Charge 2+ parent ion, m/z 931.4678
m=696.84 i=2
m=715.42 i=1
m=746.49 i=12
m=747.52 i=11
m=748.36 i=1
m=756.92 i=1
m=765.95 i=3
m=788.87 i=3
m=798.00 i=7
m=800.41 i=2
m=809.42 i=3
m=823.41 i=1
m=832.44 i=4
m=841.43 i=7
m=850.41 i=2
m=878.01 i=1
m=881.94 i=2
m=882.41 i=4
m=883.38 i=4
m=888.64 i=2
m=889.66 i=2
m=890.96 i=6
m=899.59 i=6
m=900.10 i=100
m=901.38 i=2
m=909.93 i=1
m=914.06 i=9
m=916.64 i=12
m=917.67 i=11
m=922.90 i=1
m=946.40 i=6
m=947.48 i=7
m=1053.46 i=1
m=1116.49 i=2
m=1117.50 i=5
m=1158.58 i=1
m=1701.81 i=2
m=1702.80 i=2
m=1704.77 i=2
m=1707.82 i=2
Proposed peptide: [TMTpro]-ARVDGLPGSSM[Oxidation]TTSY
Probability: 55%
Peak identities:
mz,ion
746.49,b(4)
888.64,a(6)
899.59,b(6)-NH3
916.64,b(6)
946.40,y(9)
1116.49,y(11)

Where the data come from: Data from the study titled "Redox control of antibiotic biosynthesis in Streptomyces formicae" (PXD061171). Source species: Streptomyces formicae. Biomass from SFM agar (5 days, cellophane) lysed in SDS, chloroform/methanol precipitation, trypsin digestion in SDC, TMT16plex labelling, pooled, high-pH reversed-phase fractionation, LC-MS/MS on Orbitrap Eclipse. Proteins were cut into peptides with trypsin. Instrument and fragmentation method: Orbitrap Eclipse, CID. Expect fragment mass errors of up to 0.5 m/z.